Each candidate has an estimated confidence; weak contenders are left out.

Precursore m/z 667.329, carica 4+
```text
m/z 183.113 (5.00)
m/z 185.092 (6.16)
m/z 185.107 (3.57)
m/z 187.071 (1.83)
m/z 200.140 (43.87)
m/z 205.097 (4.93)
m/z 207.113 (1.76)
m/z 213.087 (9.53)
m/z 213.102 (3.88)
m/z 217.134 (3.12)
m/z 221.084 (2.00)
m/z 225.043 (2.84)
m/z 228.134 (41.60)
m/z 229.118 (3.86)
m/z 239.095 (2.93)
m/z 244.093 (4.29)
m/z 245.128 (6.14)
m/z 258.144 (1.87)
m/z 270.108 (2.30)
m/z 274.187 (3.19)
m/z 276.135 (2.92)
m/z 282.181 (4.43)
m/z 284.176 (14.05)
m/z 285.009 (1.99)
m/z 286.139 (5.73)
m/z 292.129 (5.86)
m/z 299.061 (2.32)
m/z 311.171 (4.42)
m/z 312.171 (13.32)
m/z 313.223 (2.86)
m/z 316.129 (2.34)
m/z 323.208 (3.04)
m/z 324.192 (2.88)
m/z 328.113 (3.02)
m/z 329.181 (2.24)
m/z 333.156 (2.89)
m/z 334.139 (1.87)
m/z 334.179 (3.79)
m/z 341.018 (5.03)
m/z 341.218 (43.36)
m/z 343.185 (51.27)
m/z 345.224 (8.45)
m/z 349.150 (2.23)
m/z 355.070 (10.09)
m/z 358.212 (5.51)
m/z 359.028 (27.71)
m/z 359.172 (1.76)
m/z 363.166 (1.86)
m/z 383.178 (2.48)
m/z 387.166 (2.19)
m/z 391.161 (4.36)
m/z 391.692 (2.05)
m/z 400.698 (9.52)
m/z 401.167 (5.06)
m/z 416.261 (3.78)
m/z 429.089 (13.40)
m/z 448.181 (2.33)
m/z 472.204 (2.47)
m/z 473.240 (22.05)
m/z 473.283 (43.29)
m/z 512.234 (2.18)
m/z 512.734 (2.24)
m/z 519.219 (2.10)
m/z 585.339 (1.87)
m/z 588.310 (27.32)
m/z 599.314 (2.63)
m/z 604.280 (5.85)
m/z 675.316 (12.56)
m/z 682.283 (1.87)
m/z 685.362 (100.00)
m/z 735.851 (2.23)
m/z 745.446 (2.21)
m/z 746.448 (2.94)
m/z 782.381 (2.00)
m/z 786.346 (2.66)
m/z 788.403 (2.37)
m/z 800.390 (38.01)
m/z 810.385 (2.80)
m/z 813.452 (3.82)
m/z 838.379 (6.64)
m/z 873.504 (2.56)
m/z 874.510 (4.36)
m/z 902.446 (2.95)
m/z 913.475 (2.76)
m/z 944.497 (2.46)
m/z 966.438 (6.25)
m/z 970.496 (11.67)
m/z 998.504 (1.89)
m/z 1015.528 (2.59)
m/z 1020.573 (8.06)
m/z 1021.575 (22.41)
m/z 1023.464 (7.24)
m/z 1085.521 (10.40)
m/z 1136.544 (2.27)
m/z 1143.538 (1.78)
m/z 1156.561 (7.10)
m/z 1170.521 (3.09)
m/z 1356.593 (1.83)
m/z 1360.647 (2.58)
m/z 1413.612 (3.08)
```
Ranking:
- NLIPFLDMAYQGFADGIDPDGAAVR	confident, 99%
Formula: C120H180N30O37S | Monoisotopic mass: 2665.2846 Da | From protein: Aminotransferase (tyrB1, Q0KCH9) | Precursor neutral mass: 2665.287 Da | Order taken from the database: N1-L2, P4-F5, L6-D7, Y10-Q11, G12-F13, V24-R25
Identified fragments:
685.362  y7+
343.185  y7++
200.140  a2+
341.218  b3+
473.283  y5+
228.134  b2+
800.390  y8+
588.310  y6+
473.240  internal PFLD
675.316  internal PFLDMA
970.496  y10+
1085.521  y11+
213.087  internal DP
400.698  y8++
345.224  y3+
1156.561  y12+
185.092  internal DP-CO
245.128  internal PF
292.129  internal YQ
604.280  internal PFLDM
286.139  internal DGI
358.212  internal IPF
401.167  internal DGID
205.097  internal GF
391.161  internal GFAD
244.093  internal ADG
229.118  internal LD
813.452  b7+
334.179  y7-H2O++
416.261  y4+
274.187  y2+
217.134  internal PF-CO
323.208  b3-H2O+
328.113  internal DPD
276.135  internal GFA
333.156  internal QGF
324.192  b3-NH3+
313.223  a3+
913.475  y9+
1015.528  b9+
1360.647  y14+
944.497  b8+
270.108  internal PDG
349.150  internal YQG
735.851  y15-H2O++
391.692  y8-H2O++
782.381  y8-H2O+
998.504  b9-NH3+
585.339  b5+
334.139  internal FAD
363.166  internal AYQ
187.071  internal AD

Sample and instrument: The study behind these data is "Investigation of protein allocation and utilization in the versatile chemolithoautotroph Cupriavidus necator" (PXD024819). Sampled organism(s): Cupriavidus necator H16. Recorded for this sample: strain: H16 (DSM 428); genome: GCA_000009285.2; material: whole cells; setting: chemostat steady state; medium: minimal medium, ammonium limitation (fructose carbon source); dilution rate: 0.25 per hour. The digest was prepared with trypsin. Fragmentation: HCD; instrument: Q Exactive HF.